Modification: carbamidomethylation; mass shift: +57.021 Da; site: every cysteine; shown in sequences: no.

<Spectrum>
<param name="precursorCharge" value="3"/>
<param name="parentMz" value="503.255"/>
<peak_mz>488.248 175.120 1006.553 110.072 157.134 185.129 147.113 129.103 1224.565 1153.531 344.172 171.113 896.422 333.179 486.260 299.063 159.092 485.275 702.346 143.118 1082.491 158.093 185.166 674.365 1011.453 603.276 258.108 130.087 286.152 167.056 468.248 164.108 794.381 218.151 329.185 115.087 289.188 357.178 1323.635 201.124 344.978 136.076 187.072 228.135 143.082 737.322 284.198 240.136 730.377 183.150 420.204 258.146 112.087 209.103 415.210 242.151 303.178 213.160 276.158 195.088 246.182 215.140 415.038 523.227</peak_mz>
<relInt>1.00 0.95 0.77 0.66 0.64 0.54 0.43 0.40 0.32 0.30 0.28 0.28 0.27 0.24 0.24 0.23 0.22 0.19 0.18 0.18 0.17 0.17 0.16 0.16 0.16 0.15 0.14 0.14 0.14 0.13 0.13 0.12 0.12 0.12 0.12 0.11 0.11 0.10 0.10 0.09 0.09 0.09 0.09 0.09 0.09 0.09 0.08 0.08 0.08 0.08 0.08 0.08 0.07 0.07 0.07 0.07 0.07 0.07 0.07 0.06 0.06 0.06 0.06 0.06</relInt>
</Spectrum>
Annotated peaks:
m/z 488.248: y4
m/z 175.120: y1
m/z 110.072: H immonium
m/z 157.134: a2
m/z 185.129: b2
m/z 1224.565: y12
m/z 1153.531: y11
m/z 171.113: internal VA
m/z 896.422: y8
m/z 702.346: y6
m/z 143.118: internal VA-CO
m/z 1082.491: y10
m/z 158.093: y1-NH3
m/z 185.166: internal LV-CO
m/z 1011.453: y9
m/z 603.276: y5
m/z 258.108: internal AAD
m/z 286.152: y2-H2O
m/z 115.087: internal AA-CO
m/z 1323.635: y13
m/z 187.072: internal AD
m/z 143.082: internal AA
m/z 284.198: b3
m/z 420.204: y7(2+)
m/z 112.087: R-NH3 immonium
m/z 242.151: internal VAA
m/z 213.160: internal LV
m/z 195.088: internal GH
Candidates:
1. ALVAAADGHVDPSER, 0.99
Mods: none
Molecular formula: C63H102N20O23
Theoretical neutral mass: 1506.7427 Da
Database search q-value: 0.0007
Species: Streptomyces rimosus
Order taken from the database: A1-L2, P12-E14

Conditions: organism=Streptomyces rimosus subsp. rimosus. The peptides result from digestion with trypsin. Measurements were performed with Q Exactive HF as the instrument. The peak lists were processed by MaxQuant, which moves fragments of known charge to their 1+ m/z.